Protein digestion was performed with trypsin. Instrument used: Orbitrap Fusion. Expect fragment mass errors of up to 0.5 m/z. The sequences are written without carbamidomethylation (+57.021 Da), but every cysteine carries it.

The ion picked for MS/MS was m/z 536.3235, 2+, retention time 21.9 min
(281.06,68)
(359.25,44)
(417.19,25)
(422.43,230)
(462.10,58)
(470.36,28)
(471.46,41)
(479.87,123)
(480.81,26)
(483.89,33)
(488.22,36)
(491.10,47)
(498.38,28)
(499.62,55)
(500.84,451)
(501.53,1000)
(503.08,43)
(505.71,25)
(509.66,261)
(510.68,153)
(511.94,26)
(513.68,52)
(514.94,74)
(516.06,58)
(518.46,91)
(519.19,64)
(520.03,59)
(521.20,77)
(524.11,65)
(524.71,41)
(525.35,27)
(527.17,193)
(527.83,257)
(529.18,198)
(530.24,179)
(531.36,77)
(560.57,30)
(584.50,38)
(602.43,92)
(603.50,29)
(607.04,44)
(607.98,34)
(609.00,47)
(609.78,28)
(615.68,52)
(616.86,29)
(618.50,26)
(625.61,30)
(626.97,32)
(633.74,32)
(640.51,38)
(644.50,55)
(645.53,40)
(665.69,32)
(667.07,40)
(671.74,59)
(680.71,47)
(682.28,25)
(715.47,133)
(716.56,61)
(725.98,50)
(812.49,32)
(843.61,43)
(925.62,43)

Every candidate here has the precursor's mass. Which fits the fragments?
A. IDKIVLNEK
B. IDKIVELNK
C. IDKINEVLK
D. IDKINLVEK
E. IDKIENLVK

Chosen: C (IDKINEVLK). Matching the b and y ions to the spectrum gives 9 for A, 8 for B, 11 for C, 9 for D and 8 for E.

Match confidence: high
Fragment ions: [(359.25, "y3"), (422.43, "y7^2"), (479.87, "y8^2"), (488.22, "y4"), (527.17, "parent-18^2"), (602.43, "y5"), (603.50, "y5 isotope"), (715.47, "y6"), (716.56, "y6 isotope"), (812.49, "b7"), (843.61, "y7"), (925.62, "b8")]